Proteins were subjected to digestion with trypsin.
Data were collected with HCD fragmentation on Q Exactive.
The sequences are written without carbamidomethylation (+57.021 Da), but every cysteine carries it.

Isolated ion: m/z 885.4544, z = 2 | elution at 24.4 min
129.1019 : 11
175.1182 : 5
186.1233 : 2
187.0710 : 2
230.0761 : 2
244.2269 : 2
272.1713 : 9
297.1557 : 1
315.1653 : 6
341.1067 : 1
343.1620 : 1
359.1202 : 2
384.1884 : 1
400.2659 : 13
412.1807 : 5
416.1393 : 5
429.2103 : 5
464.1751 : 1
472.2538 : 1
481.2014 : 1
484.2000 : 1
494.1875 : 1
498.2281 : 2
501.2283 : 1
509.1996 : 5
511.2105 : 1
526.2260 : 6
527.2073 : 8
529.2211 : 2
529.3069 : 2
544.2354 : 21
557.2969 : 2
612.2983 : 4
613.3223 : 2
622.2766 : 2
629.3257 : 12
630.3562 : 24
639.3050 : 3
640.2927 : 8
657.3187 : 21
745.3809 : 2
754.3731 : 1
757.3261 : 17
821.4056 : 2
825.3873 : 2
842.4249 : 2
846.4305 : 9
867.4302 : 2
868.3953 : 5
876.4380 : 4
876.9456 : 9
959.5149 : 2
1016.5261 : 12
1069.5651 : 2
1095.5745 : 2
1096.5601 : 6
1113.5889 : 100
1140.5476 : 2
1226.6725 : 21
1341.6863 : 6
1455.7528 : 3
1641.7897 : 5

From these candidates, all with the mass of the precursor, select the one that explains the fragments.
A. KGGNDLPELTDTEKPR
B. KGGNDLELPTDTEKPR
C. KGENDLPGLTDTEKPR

C

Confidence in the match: near certain
Identified fragments: 175.1182 y_1+; 272.1713 y_2+; 400.2659 y_3+; 529.3069 y_4+; 630.3562 y_5+; 745.3809 y_6+; 846.4305 y_7+; 959.5149 y_8+; 1016.5261 y_9+; 1113.5889 y_10+; 557.2969 y_10++; 1226.6725 y_11+; 1341.6863 y_12+; 1455.7528 y_13+; 821.4056 y_15++; 186.1233 b_2+; 315.1653 b_3+; 429.2103 b_4+; 544.2354 b_5+; 657.3187 b_6+; 754.3731 b_7+; 1140.5476 b_11+; 1095.5745 y_10-H2O+; 1096.5601 y_10-NH3+; 297.1557 b_3-H2O+; 412.1807 b_4-NH3+; 526.2260 b_5-H2O+; 527.2073 b_5-NH3+; 639.3050 b_6-H2O+; 640.2927 b_6-NH3+; 612.2983 b_12-H2O++; 629.3257 a_6+; 876.9456 parent-NH3++; 187.0710 int GE; 230.0761 int ND; 341.1067 int END-H2O; 343.1620 int NDL; 359.1202 int END; 416.1393 int GEND